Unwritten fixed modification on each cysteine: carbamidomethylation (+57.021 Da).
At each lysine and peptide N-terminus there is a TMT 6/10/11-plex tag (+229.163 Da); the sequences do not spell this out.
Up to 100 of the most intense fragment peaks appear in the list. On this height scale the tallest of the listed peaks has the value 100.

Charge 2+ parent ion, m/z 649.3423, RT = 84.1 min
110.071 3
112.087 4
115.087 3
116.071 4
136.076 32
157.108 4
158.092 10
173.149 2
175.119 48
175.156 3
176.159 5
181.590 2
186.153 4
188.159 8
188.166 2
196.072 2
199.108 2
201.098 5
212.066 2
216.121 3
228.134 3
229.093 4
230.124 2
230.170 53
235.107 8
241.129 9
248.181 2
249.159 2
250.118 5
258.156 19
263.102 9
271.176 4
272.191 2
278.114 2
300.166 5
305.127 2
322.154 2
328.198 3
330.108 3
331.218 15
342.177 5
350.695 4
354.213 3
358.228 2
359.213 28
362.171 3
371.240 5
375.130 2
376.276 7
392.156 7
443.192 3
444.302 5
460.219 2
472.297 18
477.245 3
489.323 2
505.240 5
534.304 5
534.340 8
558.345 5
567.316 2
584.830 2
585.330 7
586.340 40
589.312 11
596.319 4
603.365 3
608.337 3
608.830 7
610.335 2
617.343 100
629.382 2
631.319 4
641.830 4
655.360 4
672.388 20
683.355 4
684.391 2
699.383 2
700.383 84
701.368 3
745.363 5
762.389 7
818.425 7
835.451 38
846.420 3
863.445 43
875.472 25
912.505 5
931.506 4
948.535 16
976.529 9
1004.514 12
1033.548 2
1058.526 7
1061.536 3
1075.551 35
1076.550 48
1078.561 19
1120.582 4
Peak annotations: 175.12 (y1 +R); 322.15 (y2 +M[Oxidation]); 359.21 (b1 +E); 472.30 (b2 +L); 586.34 (b3 +N); 700.38 (b4 +N); 863.45 (b5 +Y); 976.53 (b6 +I); 157.11 (y1-H2O); 158.09 (y1-NH3); 258.16 (y2-CH4SO); 305.13 (y2-NH3); 371.24 (y3-CH4SO); 534.30 (y4-CH4SO); 762.39 (y6-CH4SO); 875.47 (y7-CH4SO); 683.36 (b4-NH3); 846.42 (b5-NH3); 331.22 (a1); 444.30 (a2); 558.35 (a3); 672.39 (a4); 835.45 (a5); 948.54 (a6); 617.34 (precursor-CH4SO++); 342.18 (LNN internal); 392.16 (NNY internal); 505.24 (LNNY internal); 112.09 (imm. R-NH3); 136.08 (imm. Y); 230.17 (intact tag)
Peptide candidates:
  ELNNYIM[Oxidation]R	very strong
Modified residues: oxidation on M7; Molecular formula: C53[13C]4H93N14[15N]O17S; Cleavages seen: 7 of 7; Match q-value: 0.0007; From protein: Nucleolar protein 58 (NOP58, A0A0B8RSI3); Position in protein: 175-182; Taxon: Sus scrofa; Measured neutral mass: 1296.670 Da; Residues whose order the peaks leave open: none

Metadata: Sampled organism(s): Sus scrofa domesticus. Experimental condition: material: lung tissue; tmt mix: control and hydrogen sulfide inhalation lung samples; fraction: fraction 4. Proteins were subjected to digestion with trypsin. Acquisition details: instrument Orbitrap Fusion Lumos, fragmentation HCD.